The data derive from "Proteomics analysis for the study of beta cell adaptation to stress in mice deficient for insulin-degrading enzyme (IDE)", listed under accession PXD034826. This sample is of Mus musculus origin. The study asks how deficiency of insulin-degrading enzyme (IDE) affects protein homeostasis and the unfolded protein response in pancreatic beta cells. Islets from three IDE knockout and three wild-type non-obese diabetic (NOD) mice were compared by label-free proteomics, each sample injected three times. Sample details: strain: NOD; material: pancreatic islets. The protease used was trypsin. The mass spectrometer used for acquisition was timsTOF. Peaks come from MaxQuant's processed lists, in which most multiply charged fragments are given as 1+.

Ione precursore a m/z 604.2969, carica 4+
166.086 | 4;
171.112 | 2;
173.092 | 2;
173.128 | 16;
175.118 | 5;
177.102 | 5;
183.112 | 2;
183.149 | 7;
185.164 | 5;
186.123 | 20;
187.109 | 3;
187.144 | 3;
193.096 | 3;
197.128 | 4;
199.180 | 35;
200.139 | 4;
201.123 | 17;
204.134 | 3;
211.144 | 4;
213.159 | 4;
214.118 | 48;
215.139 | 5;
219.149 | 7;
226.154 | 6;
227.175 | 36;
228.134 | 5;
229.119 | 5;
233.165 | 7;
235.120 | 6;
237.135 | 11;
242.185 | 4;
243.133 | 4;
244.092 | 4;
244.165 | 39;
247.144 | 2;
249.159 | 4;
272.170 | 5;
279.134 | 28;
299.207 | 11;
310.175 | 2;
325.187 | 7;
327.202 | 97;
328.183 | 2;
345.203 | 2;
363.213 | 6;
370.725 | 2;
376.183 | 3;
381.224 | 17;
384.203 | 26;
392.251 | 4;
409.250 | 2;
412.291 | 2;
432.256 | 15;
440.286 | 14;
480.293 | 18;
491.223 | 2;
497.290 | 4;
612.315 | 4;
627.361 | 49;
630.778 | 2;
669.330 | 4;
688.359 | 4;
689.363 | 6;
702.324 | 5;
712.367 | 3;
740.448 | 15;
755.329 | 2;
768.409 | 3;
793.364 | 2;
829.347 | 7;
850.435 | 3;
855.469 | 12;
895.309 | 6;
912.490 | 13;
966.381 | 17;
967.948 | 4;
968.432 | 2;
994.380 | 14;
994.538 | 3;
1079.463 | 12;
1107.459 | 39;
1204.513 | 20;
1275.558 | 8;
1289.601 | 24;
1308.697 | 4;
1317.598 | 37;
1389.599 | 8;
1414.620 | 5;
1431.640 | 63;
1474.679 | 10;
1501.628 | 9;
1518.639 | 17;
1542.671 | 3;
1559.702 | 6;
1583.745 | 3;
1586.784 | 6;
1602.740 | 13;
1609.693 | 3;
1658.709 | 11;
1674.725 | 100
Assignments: 244.165 (y2 +PK); 381.224 (y3 +H); 480.293 (y4 +V); 627.361 (y5 +F); 740.448 (y6 +L); 370.725 (y6++); 855.469 (y7 +D); 912.490 (y8 +G); 895.309 (b8); 994.380 (b9 +V); 1107.459 (b10 +I); 1204.513 (b11 +P); 1317.598 (b12 +I); 1431.640 (b13 +N); 1559.702 (b15 +AG); 1674.725 (b16 +D); 226.154 (y2-H2O); 363.213 (y3-H2O); 1414.620 (b13-NH3); 1542.671 (b15-NH3); 966.381 (a9); 1079.463 (a10); 1289.601 (a12); 244.092 (internal AGD); 325.187 (internal PIN); 376.183 (internal DLF); 384.203 (internal FVH)
Leading candidate: GVEEGQEQVIPINAGDLFVHPK and a calcium ion in place of two protons (+37.947 Da), position not fixed by the fragments
Reliability: probable